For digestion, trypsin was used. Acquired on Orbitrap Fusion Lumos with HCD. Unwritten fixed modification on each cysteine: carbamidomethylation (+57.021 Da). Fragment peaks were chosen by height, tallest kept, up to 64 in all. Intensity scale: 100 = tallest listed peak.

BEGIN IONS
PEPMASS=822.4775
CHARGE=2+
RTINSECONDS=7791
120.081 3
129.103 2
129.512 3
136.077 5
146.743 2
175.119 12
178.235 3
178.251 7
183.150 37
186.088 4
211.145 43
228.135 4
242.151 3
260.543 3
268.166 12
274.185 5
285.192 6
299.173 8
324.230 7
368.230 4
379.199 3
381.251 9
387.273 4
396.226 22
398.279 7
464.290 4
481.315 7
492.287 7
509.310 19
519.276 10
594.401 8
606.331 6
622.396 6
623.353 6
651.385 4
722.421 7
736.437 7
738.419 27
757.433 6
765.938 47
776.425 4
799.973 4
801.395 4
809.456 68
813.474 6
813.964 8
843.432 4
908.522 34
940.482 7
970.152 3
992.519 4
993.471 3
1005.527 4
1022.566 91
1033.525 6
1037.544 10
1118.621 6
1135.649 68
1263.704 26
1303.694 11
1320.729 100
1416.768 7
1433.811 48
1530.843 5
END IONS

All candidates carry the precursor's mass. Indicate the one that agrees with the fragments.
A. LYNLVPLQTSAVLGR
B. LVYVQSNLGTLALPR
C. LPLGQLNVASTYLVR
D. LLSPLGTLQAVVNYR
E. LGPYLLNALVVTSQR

Candidate C.

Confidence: very high
Assigned peaks: imm Y 136.077, y1 175.119, a2 183.150, internal-GQ 186.088, b2 211.145, internal-LN 228.135, internal-QL 242.151, internal-PLG 268.166, y2 274.185, internal-LGQ 299.173, b3 324.230, b4 381.251, y3 387.273, y7-H2O++ 396.226, a5 481.315, b5-NH3 492.287, b5 509.310, a6 594.401, b6 622.396, y11-H2O++ 623.353, y5 651.385, b7 736.437, y6 738.419, y14++ 765.938, y7 809.456, precursor-H2O++ 813.474, precursor-NH3++ 813.964, y8 908.522, y9 1022.566, y10-NH3 1118.621, y10 1135.649, y11 1263.704, y12-NH3 1303.694, y12 1320.729, y13 1433.811